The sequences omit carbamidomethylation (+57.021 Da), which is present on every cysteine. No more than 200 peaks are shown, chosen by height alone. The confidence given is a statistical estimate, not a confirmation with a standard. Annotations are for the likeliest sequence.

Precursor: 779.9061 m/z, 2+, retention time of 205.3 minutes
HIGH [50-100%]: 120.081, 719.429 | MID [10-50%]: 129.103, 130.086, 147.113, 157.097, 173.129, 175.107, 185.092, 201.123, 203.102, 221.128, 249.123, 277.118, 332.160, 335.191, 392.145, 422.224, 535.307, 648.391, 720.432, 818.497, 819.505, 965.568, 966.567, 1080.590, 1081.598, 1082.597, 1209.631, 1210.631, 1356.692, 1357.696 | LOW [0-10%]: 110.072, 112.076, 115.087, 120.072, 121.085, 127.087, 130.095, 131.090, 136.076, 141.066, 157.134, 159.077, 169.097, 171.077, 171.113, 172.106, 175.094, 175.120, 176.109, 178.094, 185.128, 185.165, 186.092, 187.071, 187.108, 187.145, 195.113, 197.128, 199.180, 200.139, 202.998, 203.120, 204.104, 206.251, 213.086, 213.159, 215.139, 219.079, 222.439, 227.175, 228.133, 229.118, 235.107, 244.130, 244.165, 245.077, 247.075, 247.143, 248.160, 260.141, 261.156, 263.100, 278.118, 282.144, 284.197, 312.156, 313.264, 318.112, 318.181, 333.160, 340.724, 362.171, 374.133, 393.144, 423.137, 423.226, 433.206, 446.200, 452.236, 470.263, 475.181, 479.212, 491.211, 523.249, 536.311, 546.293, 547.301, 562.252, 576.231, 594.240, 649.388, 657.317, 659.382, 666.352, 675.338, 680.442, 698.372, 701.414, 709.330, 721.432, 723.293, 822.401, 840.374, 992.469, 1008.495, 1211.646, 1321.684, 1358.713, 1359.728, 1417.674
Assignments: 147.113: y(1) +K, 248.160: y(2) +T, 335.191: y(3) +S, 422.224: y(4) +S, 535.307: y(5) +I, 648.391: y(6) +I, 719.429: y(7) +A, 818.497: y(8) +V, 965.568: y(9) +F, 1080.590: y(10) +D, 1209.631: y(11) +E, 1356.692: y(12) +F, 203.102: b(2) +TT, 479.212: b(4) +FE, 594.240: b(5) +D, 840.374: b(7) +FV, 129.103: y(1)-H2O, 130.086: y(1)-NH3, 701.414: y(7)-H2O, 185.092: b(2)-H2O, 332.160: b(3)-H2O, 576.231: b(5)-H2O, 723.293: b(6)-H2O, 175.107: a(2), 157.134: internal AI-CO, 171.113: internal VA, 173.129: internal IS-CO, 185.128: internal AI, 199.180: internal II-CO, 201.123: internal IS, 221.128: internal TF-CO, 227.175: internal II, 235.107: internal DF-CO, 245.077: internal ED, 247.143: internal FV, 249.123: internal TF, 263.100: internal DF, 277.118: internal FE, 284.197: internal VAI, 318.181: internal FVA, 362.171: internal DFV, 374.133: internal FED-H2O, 392.145: internal FED, 433.206: internal DFVA, 491.211: internal EDFV, 120.081: imm. F, 121.085: imm. F isotope, 131.090: y(1)-NH3 isotope, 176.109: a(2) isotope, 204.104: b(2) isotope, 278.118: internal FE isotope, 333.160: b(3)-H2O isotope, 393.144: internal FED isotope, 423.226: y(4) isotope, 536.311: y(5) isotope, 649.388: y(6) isotope, 720.432: y(7) isotope, 721.432: y(7) 2nd isotope, 819.505: y(8) isotope, 966.567: y(9) isotope, 1081.598: y(10) isotope, 1082.597: y(10) 2nd isotope, 1210.631: y(11) isotope, 1357.696: y(12) isotope
First choice: TTFEDFVAIISSTK
Est. probability: 99%
Elemental formula: C71H111N15O24 | Calculated monoisotopic mass: 1557.7926 Da | Explained intensity: 82% | Protein's organism: Homo sapiens | Neutral mass: 1557.798 Da

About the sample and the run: Organism: Homo sapiens. Sample details: strain: LoVo. Fragmentation by HCD.